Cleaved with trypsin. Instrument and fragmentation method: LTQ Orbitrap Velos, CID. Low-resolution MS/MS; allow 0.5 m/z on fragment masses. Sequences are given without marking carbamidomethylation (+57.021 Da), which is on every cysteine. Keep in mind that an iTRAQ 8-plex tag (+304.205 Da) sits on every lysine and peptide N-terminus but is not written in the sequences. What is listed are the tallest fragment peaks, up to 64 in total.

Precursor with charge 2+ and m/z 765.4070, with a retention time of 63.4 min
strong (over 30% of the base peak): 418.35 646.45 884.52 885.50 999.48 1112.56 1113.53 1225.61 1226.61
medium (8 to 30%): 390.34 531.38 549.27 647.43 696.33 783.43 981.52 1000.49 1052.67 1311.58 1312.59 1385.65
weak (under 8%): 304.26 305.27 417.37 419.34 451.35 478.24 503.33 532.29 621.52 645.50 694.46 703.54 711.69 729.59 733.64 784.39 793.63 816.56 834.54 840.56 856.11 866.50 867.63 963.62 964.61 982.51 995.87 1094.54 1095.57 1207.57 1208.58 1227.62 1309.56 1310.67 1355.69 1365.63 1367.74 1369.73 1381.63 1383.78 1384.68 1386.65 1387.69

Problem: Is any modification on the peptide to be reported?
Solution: Nope.

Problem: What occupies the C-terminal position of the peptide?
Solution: Arginine (R).

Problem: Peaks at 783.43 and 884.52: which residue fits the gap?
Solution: They sit 101.09 apart, and that matches threonine (T) (residue mass 101.05).

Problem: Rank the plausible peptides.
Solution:
* LLDTSFASSER (very strong)

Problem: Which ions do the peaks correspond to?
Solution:
304.26,y(2)
390.34,a(1)
418.35,b(1)
419.34,b(1) isotope
478.24,y(4)
503.33,a(2)
531.38,b(2)
549.27,y(5)
646.45,b(3)
647.43,b(3) isotope
696.33,y(6)
729.59,b(4)-H2O
783.43,y(7)
784.39,y(7) isotope
816.56,b(5)-H2O
834.54,b(5)
866.50,y(8)-H2O
867.63,y(8)-H2O isotope
884.52,y(8)
885.50,y(8) isotope
963.62,b(6)-H2O
964.61,b(6)-H2O isotope
981.52,b(6)
999.48,y(9)
1000.49,y(9) isotope
1052.67,b(7)
1094.54,y(10)-H2O
1112.56,y(10)
1113.53,y(10) isotope
1355.69,b(10)